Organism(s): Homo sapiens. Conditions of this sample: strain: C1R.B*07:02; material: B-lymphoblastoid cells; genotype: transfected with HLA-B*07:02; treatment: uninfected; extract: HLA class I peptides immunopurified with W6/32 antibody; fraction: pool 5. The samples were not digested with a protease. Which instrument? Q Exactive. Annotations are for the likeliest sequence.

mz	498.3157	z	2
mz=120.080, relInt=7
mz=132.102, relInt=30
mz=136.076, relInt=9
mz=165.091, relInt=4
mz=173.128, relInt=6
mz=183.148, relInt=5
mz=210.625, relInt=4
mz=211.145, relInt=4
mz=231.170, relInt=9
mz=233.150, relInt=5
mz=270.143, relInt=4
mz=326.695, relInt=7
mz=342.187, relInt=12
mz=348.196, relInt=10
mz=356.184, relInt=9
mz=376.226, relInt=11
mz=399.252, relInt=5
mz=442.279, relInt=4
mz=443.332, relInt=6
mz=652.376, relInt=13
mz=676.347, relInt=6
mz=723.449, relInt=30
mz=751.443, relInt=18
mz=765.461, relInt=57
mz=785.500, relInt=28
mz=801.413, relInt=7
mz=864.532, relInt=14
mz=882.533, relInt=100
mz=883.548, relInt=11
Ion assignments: 132.102: y1, 231.170: y2, 785.500: y7, 882.533: y8, 211.145: b2, 652.376: b6, 326.695: b6²⁺, 765.461: b7, 864.532: b8, 183.148: a2
Plausible peptides: {"LPGLRDLVL": "almost certain"}
Calculated monoisotopic mass: 994.6175 Da; Matched intensity: 61%; Bonds covered: 5 of 8; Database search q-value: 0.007; Protein: Lysine-specific demethylase 2B (KDM2B, Q8NHM5); Protein positions: 1148-1156; Organism: Homo sapiens; Residues the ladder does not order: G3-D6